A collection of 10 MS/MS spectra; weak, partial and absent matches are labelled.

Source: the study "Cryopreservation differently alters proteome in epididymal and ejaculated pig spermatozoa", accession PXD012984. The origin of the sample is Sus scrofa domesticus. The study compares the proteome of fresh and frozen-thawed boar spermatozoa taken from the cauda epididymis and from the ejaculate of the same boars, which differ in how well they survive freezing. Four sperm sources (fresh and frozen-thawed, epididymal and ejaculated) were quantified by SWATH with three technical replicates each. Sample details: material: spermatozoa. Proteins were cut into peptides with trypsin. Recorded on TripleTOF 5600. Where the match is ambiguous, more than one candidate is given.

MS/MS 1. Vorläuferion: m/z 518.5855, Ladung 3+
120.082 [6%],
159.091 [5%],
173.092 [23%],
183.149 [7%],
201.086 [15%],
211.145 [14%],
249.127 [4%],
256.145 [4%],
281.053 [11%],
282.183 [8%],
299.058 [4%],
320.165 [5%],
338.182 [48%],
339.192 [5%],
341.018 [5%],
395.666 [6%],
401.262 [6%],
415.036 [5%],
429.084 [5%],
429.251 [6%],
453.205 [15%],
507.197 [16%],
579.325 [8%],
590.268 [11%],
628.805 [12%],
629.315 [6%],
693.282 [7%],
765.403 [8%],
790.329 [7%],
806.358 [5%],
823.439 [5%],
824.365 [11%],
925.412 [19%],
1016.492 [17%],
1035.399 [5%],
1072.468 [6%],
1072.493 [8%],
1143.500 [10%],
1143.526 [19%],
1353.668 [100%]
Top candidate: no reliable match

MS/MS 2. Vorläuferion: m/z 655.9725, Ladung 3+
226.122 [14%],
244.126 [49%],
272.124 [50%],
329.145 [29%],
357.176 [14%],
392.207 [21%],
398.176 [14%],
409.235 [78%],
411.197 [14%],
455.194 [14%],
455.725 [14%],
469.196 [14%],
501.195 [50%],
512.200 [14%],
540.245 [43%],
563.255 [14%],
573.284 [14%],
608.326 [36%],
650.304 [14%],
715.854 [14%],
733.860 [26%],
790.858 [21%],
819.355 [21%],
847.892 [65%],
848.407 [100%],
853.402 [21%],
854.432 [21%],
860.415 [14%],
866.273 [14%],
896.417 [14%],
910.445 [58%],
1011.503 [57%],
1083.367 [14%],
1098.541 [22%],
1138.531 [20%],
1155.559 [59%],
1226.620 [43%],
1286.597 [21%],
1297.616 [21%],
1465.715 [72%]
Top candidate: none found

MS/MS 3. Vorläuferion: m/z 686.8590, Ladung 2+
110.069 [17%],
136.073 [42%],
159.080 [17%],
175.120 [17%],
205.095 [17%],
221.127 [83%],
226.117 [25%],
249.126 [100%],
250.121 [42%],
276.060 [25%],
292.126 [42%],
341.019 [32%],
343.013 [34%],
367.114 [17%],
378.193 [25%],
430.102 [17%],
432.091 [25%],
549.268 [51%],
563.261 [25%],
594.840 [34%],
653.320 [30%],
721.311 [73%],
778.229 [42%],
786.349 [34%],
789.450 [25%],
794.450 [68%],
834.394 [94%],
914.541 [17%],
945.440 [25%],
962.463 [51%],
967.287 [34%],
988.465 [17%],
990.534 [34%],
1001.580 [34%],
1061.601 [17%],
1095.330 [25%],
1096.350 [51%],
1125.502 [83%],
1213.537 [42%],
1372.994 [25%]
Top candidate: no reliable match

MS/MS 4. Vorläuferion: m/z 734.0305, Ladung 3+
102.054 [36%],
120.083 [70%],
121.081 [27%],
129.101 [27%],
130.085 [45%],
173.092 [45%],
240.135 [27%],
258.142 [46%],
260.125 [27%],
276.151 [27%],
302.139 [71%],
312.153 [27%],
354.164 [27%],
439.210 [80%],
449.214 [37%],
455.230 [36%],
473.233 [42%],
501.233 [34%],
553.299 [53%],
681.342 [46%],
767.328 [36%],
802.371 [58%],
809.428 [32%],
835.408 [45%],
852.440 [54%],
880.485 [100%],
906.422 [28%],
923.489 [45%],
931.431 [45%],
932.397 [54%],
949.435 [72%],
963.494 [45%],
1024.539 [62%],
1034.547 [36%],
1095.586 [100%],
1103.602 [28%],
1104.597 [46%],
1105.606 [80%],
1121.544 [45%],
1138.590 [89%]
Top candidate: unassigned

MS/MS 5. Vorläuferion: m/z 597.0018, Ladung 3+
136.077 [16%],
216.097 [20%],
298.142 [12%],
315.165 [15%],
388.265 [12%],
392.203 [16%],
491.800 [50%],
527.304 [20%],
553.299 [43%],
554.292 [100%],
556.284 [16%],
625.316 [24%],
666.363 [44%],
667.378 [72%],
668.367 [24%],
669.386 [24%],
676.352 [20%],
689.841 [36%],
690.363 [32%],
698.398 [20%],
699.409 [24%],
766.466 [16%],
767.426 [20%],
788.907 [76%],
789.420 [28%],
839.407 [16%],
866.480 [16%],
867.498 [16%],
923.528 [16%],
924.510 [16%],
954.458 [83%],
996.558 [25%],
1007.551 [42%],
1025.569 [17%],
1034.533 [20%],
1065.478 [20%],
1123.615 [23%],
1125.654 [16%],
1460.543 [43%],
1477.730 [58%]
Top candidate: unknown

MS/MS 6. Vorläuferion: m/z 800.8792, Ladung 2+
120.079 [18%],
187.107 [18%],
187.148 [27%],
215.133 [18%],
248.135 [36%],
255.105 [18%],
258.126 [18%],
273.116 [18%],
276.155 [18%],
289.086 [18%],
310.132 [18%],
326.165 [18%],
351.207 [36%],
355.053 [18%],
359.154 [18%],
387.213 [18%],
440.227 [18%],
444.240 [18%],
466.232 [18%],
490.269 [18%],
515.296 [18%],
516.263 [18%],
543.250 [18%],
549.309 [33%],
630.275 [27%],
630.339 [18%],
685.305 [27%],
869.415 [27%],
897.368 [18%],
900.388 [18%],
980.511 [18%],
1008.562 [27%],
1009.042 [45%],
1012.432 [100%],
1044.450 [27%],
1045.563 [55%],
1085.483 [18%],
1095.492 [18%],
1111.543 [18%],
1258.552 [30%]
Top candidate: no confident match

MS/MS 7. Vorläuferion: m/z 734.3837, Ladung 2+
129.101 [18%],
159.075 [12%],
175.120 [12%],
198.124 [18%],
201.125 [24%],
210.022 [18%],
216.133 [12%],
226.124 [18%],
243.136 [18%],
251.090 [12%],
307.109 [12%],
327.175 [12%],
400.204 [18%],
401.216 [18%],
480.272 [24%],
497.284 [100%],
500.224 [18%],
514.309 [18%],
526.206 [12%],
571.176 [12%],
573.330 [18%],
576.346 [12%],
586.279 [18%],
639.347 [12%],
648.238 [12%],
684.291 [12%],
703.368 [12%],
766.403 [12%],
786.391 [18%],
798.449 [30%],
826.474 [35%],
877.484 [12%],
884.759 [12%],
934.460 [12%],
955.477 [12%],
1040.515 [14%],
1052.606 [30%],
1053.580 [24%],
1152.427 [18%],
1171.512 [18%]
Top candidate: not identified

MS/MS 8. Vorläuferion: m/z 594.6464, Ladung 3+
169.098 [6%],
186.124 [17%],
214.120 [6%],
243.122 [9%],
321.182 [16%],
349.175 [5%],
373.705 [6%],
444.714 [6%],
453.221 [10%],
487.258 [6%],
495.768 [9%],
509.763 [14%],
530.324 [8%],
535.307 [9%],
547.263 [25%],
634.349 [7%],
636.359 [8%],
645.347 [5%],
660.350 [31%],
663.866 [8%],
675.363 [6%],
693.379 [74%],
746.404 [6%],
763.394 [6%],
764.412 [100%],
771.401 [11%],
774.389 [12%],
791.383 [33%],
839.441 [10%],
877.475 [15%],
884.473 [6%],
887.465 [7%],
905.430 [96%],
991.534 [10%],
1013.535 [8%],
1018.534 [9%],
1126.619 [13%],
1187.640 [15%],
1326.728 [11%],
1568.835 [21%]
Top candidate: FRQDLMNIAGTTLSSK (secure)
Molecular formula: C76H128N22O25S | Mass error: +1.8 ppm | Bonds covered: 9 of 15 | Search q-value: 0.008
Labelled peaks: 321.182 (y3); 535.307 (y5); 636.359 (y6); 693.379 (y7); 764.412 (y8); 991.534 (y10); 547.263 (b4); 660.350 (b5); 791.383 (b6); 905.430 (b7); 453.221 (b7(2+)); 1018.534 (b8); 509.763 (b8(2+)); 675.363 (y7-H2O); 746.404 (y8-H2O); 373.705 (y8-H2O(2+)); 763.394 (a6)

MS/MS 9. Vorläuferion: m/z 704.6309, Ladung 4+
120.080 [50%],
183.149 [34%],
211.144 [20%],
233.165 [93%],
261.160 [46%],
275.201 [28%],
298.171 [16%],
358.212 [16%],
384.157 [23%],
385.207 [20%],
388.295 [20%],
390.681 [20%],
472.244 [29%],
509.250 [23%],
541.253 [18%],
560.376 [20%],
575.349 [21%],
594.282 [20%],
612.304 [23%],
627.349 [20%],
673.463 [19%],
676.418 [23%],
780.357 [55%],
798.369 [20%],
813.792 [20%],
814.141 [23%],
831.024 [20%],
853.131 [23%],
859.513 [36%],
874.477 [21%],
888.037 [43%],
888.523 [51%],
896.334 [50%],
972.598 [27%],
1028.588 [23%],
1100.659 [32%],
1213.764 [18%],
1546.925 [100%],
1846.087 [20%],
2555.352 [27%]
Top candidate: no confident match

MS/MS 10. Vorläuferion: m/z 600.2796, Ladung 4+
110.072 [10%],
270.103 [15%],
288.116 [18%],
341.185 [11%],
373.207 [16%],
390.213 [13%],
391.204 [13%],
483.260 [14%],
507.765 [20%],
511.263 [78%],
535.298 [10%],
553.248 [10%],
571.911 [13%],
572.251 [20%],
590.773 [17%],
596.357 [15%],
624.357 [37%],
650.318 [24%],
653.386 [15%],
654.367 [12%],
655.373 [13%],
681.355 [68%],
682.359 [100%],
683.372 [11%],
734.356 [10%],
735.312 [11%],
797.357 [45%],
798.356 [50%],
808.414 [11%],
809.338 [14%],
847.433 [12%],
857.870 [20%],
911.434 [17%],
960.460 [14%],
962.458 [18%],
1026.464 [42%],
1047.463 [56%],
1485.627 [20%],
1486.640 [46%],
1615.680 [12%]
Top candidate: no peptide assigned